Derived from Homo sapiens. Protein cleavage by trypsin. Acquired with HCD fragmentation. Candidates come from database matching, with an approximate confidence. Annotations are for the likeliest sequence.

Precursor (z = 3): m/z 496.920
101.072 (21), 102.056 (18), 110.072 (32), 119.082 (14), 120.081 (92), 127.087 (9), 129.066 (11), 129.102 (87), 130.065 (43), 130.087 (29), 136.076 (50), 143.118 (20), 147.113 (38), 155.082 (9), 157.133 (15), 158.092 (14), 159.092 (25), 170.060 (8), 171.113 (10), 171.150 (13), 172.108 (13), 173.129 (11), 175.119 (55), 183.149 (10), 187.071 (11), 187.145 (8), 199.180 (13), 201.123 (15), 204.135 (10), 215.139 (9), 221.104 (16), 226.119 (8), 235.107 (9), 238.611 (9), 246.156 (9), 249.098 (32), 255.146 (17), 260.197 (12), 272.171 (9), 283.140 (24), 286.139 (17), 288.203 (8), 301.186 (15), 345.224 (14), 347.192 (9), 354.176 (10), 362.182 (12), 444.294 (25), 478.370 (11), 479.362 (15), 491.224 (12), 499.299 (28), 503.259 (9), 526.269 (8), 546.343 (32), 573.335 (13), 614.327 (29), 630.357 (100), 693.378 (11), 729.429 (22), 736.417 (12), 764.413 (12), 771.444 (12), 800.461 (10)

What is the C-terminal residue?
Arginine, i.e. R.

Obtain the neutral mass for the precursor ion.
The neutral mass is 1487.738 Da, from (m/z − 1.00728) × 3.

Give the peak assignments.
{"101.072": "immonium Q", "102.056": "immonium E", "120.081": "immonium F", "158.092": "y1-NH3+", "175.119": "y1+", "235.107": "a2+", "246.156": "y2+", "283.140": "internal PGQ", "286.139": "internal VGE", "345.224": "y3+", "354.176": "internal PGQA", "444.294": "y4+", "573.335": "y5+", "630.357": "y6+", "729.429": "y7+", "800.461": "y8+"}

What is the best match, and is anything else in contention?
FDGSPGQAVGEVVAR, probability 99%

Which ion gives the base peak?
m/z 630.357: y6+, the last 6 residues (GEVVAR), charge 1+.

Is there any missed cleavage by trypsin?
No missed sites.

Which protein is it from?
Signal-induced proliferation-associated protein 1 (SIPA1, Q96FS4), residues 661 to 675.

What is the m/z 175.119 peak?
Identity of m/z 175.119: y1+ - the last residue (R), charge 1+.